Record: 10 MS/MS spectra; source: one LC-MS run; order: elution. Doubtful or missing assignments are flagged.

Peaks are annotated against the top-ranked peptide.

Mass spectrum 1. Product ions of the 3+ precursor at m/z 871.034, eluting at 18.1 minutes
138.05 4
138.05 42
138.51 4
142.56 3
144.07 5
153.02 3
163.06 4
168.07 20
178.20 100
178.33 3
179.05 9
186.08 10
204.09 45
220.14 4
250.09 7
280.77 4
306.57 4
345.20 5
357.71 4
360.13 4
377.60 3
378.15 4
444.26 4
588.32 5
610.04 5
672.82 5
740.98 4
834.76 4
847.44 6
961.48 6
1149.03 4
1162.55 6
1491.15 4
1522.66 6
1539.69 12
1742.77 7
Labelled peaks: no ion series assigned
Peptide call: not identified

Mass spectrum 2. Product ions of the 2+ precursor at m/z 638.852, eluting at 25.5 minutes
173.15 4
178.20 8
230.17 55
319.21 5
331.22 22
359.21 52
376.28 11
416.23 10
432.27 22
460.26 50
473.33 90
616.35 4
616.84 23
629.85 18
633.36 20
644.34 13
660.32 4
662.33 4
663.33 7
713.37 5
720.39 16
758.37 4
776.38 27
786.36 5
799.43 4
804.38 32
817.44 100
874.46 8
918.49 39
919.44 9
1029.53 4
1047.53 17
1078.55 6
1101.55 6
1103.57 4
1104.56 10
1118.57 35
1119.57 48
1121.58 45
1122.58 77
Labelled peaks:
376.28 y1 +K[TMT6plex]
473.33 y2 +P
633.36 y3 +C[Carbamidomethyl]
720.39 y4 +S
817.44 y5 +P
918.49 y6 +T
359.21 b1 +[TMT6plex]-E
460.26 b2 +T
644.34 b4 +PS
804.38 b5 +C[Carbamidomethyl]
799.43 y5-H2O
786.36 b5-H2O
331.22 a1
432.27 a2
616.35 a4
776.38 a5
629.85 parent-H2O(2+)
230.17 tag ion
Peptide call: [TMT6plex]-ETPSC[Carbamidomethyl]PK[TMT6plex]
Conf.: strong

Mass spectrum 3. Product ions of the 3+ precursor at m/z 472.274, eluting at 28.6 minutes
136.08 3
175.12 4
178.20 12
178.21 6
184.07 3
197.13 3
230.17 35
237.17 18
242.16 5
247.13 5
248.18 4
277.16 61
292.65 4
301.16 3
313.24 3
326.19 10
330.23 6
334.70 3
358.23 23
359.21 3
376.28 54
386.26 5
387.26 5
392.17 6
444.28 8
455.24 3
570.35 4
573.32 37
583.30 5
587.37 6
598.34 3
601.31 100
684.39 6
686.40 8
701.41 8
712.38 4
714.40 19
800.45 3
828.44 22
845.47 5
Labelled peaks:
376.28 y1 +K[TMT6plex]
237.17 y2(2+) +P
587.37 y3 +N
701.41 y4 +N
358.23 b1 +[TMT6plex]-Q
601.31 b3 +NE
714.40 b4 +I
828.44 b5 +N
570.35 y3-NH3
684.39 y4-NH3
455.24 b2-NH3
583.30 b3-H2O
330.23 a1
444.28 a2
573.32 a3
686.40 a4
800.45 a5
230.17 tag ion
Peptide call: [TMT6plex]-QNEINNPK[TMT6plex]
Conf.: very strong

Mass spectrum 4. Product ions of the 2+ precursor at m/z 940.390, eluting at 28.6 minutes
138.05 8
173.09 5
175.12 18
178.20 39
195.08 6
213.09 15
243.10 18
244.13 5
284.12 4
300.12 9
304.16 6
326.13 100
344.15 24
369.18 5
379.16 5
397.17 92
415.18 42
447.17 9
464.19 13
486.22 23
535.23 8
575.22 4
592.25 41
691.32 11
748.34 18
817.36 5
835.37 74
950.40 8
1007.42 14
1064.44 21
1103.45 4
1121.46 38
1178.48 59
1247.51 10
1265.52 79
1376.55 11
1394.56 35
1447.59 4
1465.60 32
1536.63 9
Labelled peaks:
175.12 y1 +R
304.16 y2 +E
464.19 y3 +C[Carbamidomethyl]
535.23 y4 +A
592.25 y5 +G
691.32 y6 +V
748.34 y7 +G
835.37 y8 +S
950.40 y9 +D
1007.42 y10 +G
1064.44 y11 +G
1121.46 y12 +G
1178.48 y13 +G
1265.52 y14 +S
1394.56 y15 +E
1465.60 y16 +A
1536.63 y17 +A
243.10 b2 +[Acetyl]-AE
344.15 b3 +T
415.18 b4 +A
486.22 b5 +A
447.17 y3-NH3
575.22 y5-NH3
817.36 y8-H2O
1103.45 y12-H2O
1247.51 y14-H2O
1376.55 y15-H2O
1447.59 y16-H2O
326.13 b3-H2O
397.17 b4-H2O
173.09 int. TA
244.13 int. TAA
Peptide call: [Acetyl]-AETAAESGGGGDSGVGAC[Carbamidomethyl]ER
Conf.: very strong

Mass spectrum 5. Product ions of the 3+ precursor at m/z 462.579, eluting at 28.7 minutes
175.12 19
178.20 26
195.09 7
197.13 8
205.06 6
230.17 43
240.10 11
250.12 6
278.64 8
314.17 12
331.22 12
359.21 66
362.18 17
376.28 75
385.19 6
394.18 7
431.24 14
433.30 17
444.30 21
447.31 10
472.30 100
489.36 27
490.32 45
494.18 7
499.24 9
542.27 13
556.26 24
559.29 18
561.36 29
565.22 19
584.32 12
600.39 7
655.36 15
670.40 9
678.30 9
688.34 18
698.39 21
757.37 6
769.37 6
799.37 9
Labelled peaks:
175.12 y1 +R
431.24 y3 +QQ
559.29 y4 +Q
688.34 y5 +E
359.21 b1 +[TMT6plex]-E
472.30 b2 +L
698.39 b4 +PE
542.27 y4-NH3
799.37 y6-H2O
331.22 a1
444.30 a2
670.40 a4
230.17 tag ion
Peptide call: [TMT6plex]-ELPEEQQQR
Conf.: very strong

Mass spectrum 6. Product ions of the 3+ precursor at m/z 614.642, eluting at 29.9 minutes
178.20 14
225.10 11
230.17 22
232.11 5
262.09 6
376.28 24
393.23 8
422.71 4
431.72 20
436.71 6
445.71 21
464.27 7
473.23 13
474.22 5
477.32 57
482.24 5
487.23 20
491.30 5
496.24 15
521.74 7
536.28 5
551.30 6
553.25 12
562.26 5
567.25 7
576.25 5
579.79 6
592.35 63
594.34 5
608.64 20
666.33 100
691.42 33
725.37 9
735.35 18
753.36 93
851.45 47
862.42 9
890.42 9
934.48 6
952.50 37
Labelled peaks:
376.28 y1 +K[TMT6plex]
477.32 y2 +T
592.35 y3 +D
691.42 y4 +V
851.45 y5 +C[Carbamidomethyl]
952.50 y6 +T
393.23 b1 +[TMT6plex]-Y
464.27 b2 +A
551.30 b3 +S
666.33 b4 +D
753.36 b5 +S
890.42 b6 +H
445.71 b6(2+)
496.24 b7(2+) +T
576.25 b8(2+) +C[Carbamidomethyl]
934.48 y6-H2O
536.28 y7-H2O(2+)
579.79 y8-H2O(2+)
735.35 b5-H2O
436.71 b6-H2O(2+)
487.23 b7-H2O(2+)
567.25 b8-H2O(2+)
725.37 a5
862.42 a6
608.64 parent-H2O(3+)
225.10 int. SH
262.09 int. TC[Carbamidomethyl]
230.17 tag ion
Peptide call: [TMT6plex]-YASDSHTC[Carbamidomethyl]VDTK[TMT6plex]
Conf.: very strong

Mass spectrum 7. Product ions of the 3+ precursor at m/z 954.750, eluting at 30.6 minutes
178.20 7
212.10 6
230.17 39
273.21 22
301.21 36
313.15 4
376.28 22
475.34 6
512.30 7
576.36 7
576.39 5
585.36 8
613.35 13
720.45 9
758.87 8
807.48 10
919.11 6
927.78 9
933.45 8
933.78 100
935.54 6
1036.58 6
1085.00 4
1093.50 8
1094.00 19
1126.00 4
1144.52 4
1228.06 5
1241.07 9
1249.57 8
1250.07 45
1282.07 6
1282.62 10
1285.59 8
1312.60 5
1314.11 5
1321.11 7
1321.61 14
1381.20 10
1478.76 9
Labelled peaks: no ion series assigned
Peptide call: unassigned

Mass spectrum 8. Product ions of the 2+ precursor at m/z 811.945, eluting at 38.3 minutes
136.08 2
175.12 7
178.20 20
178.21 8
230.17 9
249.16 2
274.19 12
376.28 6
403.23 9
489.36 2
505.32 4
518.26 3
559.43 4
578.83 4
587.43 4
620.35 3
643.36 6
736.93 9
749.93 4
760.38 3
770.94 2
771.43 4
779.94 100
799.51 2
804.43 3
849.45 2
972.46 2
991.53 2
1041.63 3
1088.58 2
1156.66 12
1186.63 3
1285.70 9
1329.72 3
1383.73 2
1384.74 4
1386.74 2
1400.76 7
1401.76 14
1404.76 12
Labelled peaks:
175.12 y1 +R
274.19 y2 +V
403.23 y3 +E
518.26 y4 +D
760.38 y6 +LE
587.43 b1 +[TMT6plex]-K[TMT6plex]
972.46 y8-CH4SO
799.51 b3-CH4SO
1041.63 b5-CH4SO
1156.66 b6-CH4SO
1285.70 b7-CH4SO
559.43 a1
779.94 parent-CH4SO(2+)
230.17 tag ion
Peptide call: [TMT6plex]-K[TMT6plex]M[Oxidation]ELEDEVR
Conf.: strong

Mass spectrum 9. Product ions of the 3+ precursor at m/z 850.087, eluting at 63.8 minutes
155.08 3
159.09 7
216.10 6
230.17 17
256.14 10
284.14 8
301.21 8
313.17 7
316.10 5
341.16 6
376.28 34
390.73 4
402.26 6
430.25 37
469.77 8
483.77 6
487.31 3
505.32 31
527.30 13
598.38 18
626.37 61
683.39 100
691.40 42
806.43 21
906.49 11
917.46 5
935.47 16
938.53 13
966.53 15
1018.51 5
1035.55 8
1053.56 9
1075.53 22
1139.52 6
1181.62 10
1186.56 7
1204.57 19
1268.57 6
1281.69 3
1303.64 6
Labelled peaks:
376.28 y1 +K[TMT6plex]
505.32 y2 +E
691.40 y3 +W
806.43 y4 +D
935.47 y5 +E
1139.52 y7 +GM[Oxidation]
1268.57 y8 +E
301.21 b1 +[TMT6plex]-A
430.25 b2 +E
527.30 b3 +P
626.37 b4 +V
683.39 b5 +G
966.53 b7 +PW
1053.56 b8 +S
1181.62 b9 +Q
487.31 y2-H2O
917.46 y5-H2O
1018.51 y6-CH4SO
1075.53 y7-CH4SO
1204.57 y8-CH4SO
1303.64 y9-CH4SO
1035.55 b8-H2O
402.26 a2
598.38 a4
938.53 a7
155.08 int. GP
216.10 int. SQ
256.14 int. PW-CO
284.14 int. PW
341.16 int. GPW
159.09 imm W
230.17 tag ion
Peptide call: [TMT6plex]-AEPVGPWSQVEGM[Oxidation]EDWEK[TMT6plex]
Conf.: very strong

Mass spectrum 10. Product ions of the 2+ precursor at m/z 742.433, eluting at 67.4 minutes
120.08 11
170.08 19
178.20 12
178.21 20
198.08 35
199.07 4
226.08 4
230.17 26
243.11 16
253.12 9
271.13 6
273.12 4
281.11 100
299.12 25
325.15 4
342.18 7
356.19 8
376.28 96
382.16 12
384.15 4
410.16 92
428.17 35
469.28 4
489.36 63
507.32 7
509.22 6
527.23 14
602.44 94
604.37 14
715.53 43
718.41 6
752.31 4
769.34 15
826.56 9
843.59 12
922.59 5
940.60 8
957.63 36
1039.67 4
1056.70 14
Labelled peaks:
376.28 y1 +K[TMT6plex]
489.36 y2 +L
602.44 y3 +I
715.53 y4 +L
769.34 b4
230.17 tag ion
Peptide call: [TMT6plex]-C[Carbamidomethyl]YESLILK[TMT6plex]
Conf.: weak

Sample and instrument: The sample material stems from Mus musculus. Sample details: run type: fraction series; material: liver; genotype: Hlcs floxed; time: 24 h fasted; tmt mix: eGFP-injected control and iCre-injected Hlcs liver knockout; fraction: 17. enzyme=trypsin. Fragmentation: HCD; instrument: Orbitrap Fusion Lumos.